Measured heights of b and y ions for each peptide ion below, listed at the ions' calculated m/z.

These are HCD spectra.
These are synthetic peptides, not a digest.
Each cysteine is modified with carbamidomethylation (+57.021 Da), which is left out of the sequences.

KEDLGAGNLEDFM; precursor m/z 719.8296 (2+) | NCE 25
150.058 523 y1
258.145 36 b2
297.127 770 y2
373.172 91 b3
393.193 34 b8++
412.154 145 y3
449.735 72 b9++
486.256 257 b4
514.256 97 b10++
541.196 108 y4
543.277 98 b5
571.770 575 b11++
614.314 375 b6
645.304 289 b12++
654.280 60 y5
671.336 69 b7
785.379 263 b8
825.345 85 y7
896.382 45 y8
898.463 339 b9
953.403 95 y9
1027.505 477 b10
1066.487 26 y10
1142.532 999 b11
1289.601 193 b12

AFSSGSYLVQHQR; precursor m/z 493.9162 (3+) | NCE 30
175.119 82 y1
219.113 264 b2
220.622 12 y3++
284.651 5 y4++
303.178 151 y2
306.145 39 b3
334.185 36 y5++
390.727 69 y6++
440.236 289 y3
472.259 110 y7++
515.775 127 y8++
544.286 316 y9++
568.295 524 y4
587.802 338 y10++
631.318 999 y11++
667.363 516 y5
704.852 49 y12++
780.448 330 y6
943.511 151 y7
1030.543 37 y8
1087.564 78 y9
1174.596 6 y10

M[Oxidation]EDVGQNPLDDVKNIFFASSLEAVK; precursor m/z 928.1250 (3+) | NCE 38
147.113 250 y1
246.181 188 y2
277.085 648 b2
317.218 233 y3
392.112 999 b3
446.261 164 y4
491.181 167 b4
646.377 122 y6
676.261 62 b6
733.409 185 y7
790.304 43 b7
804.446 234 y8
951.515 269 y9
997.036 84 y18++
1098.583 297 y10
1211.667 93 y11
1453.805 83 y13
1552.873 49 y14

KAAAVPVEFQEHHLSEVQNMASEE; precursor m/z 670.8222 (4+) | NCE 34
148.060 999 y1
200.139 88 b2
269.671 50 b6++
271.176 81 b3
277.103 119 y2
342.214 143 b4
364.135 133 y3
435.172 22 y4
441.282 947 b5
538.335 38 b6
548.955 55 b15+++
591.969 396 b16+++
624.992 202 b17+++
637.403 73 b7
654.341 74 b12++
667.678 434 b18+++
705.692 391 b19+++
722.870 80 b13++
749.372 54 b20+++
766.446 104 b8
779.412 186 b14++
822.928 91 b15++
887.450 427 b16++
936.984 512 b17++
1001.013 263 b18++
1058.035 160 b19++
1170.615 35 b11

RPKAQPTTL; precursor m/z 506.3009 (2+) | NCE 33
132.102 100 y1
233.150 441 y2
254.161 110 b2
291.180 37 b5++
339.706 147 b6++
382.256 72 b3
390.230 424 b7++
431.250 252 y4
440.754 330 b8++
453.293 129 b4
581.352 999 b5
678.405 34 b6
779.452 287 b7
855.493 31 y8
880.500 73 b8

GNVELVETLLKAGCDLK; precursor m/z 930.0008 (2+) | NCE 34
147.113 269 y1
172.072 763 b2
260.197 435 y2
271.140 585 b3
400.183 520 b4
513.267 298 b5
535.254 117 y4
592.276 386 y5
612.335 150 b6
624.337 81 y11++
663.313 853 y6
673.871 98 y12++
730.413 154 y13++
791.408 662 y7
794.934 127 y14++
842.425 73 b8
844.469 66 y15++
904.492 535 y8
1017.576 350 y9
1118.624 624 y10
1247.666 999 y11
1267.726 98 b12
1346.735 836 y12
1459.819 349 y13
1588.861 113 y14
1599.805 106 b15